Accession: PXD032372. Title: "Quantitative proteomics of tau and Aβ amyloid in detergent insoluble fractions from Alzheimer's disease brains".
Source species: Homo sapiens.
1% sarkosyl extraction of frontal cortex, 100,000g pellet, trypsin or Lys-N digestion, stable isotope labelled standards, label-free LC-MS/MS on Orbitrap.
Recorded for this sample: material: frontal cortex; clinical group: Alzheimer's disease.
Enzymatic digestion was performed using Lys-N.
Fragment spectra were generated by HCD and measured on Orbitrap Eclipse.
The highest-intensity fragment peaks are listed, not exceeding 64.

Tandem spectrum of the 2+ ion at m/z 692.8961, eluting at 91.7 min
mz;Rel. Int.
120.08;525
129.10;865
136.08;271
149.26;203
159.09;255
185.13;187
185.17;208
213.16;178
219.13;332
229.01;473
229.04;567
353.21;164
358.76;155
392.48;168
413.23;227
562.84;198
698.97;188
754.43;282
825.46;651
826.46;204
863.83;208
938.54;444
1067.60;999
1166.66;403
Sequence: KVGC(cam)PVLALEVLS
Est. probability: 90%
Alternatives: none
PTMs: carbamidomethylation on C4
Molecular formula: C62H109N15O18S
Calculated monoisotopic mass: 1383.7796 Da
Precursor error: -1.4 ppm
Explained intensity: 40%
Bond coverage: 5 of 12
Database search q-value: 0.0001
Source protein: DmX-like protein 2 (DMXL2, Q8TDJ6)
Location: 1894-1906
Measured neutral mass: 1383.778 Da
Annotation:
b10: 1067.60
b8: 825.46
b9: 938.54
b11: 1166.66
y2: 219.13
b7: 754.43
b8++: 413.23